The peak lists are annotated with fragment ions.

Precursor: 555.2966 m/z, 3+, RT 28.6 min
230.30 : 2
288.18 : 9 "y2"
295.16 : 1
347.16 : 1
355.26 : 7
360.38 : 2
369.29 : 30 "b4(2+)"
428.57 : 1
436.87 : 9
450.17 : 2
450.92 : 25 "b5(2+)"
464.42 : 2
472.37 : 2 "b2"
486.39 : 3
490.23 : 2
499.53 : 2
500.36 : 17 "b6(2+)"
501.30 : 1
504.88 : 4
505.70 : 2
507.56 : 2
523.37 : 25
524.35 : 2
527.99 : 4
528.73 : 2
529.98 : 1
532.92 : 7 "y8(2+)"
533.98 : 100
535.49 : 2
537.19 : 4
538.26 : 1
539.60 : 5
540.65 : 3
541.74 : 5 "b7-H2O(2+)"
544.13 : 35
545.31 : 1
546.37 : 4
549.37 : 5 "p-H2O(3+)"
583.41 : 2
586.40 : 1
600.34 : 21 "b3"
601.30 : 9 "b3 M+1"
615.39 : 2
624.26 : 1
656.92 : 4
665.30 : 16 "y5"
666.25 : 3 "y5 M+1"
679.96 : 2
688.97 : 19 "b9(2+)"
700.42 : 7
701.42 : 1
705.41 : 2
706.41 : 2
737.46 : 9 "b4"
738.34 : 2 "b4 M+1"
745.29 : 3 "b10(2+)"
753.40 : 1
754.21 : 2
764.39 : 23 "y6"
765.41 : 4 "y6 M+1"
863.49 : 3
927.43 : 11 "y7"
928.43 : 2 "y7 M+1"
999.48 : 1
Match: (tmt)-ELQHYVTM(ox)ELR
ID confidence: high
Runners-up: nothing close
Error: +4.6 ppm; Cleavages seen: 7 of 10

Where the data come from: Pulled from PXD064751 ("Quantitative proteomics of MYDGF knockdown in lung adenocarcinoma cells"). Biological source: Homo sapiens. The sample was digested using trypsin. Fragment spectra were generated by CID and measured on Orbitrap Fusion Lumos. Fragment tolerance: 0.5 m/z.